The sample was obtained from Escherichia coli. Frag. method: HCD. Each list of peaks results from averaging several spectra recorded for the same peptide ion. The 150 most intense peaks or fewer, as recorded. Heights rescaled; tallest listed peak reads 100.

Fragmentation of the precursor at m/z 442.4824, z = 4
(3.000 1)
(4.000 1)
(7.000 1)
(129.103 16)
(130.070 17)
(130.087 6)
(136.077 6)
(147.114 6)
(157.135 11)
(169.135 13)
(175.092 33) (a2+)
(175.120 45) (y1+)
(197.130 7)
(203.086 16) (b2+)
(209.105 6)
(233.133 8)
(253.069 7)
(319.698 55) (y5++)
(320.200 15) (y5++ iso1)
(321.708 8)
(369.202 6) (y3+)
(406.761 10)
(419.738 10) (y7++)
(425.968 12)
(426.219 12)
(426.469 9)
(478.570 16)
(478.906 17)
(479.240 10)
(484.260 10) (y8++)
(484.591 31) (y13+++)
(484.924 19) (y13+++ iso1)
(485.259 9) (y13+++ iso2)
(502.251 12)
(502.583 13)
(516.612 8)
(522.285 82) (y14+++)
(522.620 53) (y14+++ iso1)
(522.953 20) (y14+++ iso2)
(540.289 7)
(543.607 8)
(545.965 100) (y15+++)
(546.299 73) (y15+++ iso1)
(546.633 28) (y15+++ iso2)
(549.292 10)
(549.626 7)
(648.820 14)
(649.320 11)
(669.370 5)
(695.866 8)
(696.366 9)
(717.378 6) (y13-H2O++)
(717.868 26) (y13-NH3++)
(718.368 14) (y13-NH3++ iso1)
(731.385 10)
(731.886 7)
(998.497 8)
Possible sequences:
* MALGGVRDEAEIRGHR | 99%
Cleavages seen: 8 of 15